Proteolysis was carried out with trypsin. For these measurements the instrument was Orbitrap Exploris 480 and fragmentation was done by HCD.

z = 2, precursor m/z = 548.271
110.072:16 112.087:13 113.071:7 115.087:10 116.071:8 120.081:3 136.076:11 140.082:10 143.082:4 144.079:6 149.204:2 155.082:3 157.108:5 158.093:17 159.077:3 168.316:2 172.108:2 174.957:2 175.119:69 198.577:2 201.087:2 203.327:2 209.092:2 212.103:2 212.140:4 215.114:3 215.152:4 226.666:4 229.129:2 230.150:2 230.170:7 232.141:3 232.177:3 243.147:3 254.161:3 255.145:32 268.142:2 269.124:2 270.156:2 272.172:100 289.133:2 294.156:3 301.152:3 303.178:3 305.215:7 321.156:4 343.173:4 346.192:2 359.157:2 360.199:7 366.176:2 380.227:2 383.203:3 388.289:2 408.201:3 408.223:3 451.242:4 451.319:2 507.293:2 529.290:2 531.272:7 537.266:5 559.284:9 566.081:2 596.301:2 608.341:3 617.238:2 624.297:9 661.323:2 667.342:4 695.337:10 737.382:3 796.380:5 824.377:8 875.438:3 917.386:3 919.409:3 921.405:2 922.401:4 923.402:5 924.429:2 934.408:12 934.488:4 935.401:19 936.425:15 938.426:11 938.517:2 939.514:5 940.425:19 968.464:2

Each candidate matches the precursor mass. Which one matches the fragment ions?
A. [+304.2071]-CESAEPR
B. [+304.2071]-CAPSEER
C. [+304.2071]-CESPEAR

A, [+304.2071]-CESAEPR. In terms of matched b and y ions, the counts are 8 for A, 2 for B and 5 for C.

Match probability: 0.99
Assignments:
  112.087 imm R-NH3
  157.108 y1-H2O+
  158.093 y1-NH3+
  159.077 internal SA
  175.119 y1+
  201.087 internal AE
  254.161 y2-H2O+
  255.145 y2-NH3+
  272.172 y2+
  305.215 tag ion
  380.227 a1+
  383.203 y3-H2O+
  408.223 b1+
  537.266 b2+
  559.284 y5+
  596.301 a3+
  624.297 b3+
  667.342 a4+
  695.337 b4+
  796.380 a5+
  824.377 b5+